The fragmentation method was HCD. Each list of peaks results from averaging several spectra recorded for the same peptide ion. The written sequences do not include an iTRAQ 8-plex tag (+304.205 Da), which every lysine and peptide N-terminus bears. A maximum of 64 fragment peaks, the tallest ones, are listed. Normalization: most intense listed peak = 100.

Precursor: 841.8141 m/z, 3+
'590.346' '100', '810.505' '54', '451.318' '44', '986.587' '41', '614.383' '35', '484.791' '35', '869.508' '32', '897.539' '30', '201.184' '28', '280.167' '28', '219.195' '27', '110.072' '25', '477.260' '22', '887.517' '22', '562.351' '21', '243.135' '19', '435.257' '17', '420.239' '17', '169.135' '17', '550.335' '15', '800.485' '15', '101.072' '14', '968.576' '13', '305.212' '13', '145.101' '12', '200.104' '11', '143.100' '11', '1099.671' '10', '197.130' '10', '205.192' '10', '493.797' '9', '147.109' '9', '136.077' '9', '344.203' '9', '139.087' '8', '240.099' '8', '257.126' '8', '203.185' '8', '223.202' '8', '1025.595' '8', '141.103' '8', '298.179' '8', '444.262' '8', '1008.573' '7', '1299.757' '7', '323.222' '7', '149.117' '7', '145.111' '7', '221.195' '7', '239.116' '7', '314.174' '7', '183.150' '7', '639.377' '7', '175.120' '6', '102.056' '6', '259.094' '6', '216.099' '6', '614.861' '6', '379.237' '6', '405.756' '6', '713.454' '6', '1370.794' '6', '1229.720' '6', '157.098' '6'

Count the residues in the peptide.
Its length is 18 residues.

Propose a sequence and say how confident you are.
  DGIPLSVIEAAQQSPVYK (prob. 0.99)

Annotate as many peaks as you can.
101.072 → immonium Q
102.056 → immonium E
136.077 → immonium Y
169.135 → int. PV-CO
197.130 → int. PV
200.104 → int. AQ
216.099 → int. QS
243.135 → int. IE
257.126 → int. QQ
280.167 → int. PLS-H2O
298.179 → int. PLS
305.212 → cleaved tag
314.174 → int. IEA
405.756 → y4++
420.239 → b1
451.318 → y1
477.260 → b2
562.351 → a3
590.346 → b3
614.383 → y2
639.377 → int. PLSVIE
713.454 → y3
800.485 → b5
810.505 → y4
869.508 → b6-H2O
887.517 → b6
897.539 → y5
968.576 → b7-H2O
986.587 → b7
1008.573 → y6-NH3
1025.595 → y6
1099.671 → b8
1299.757 → b10
1370.794 → b11

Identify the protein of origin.
Respiratory nitrate reductase 1 beta chain (narH, P11349), residues 315 to 332.

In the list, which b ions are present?
b1, b2, b3, b5, b6, b7, b8, b10 and b11.

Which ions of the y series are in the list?
y1, y2, y3, y4, y5 and y6.

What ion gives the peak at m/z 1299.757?
It is b10 at m/z 1299.757: the first 10 residues (DGIPLSVIEA), charge 1+.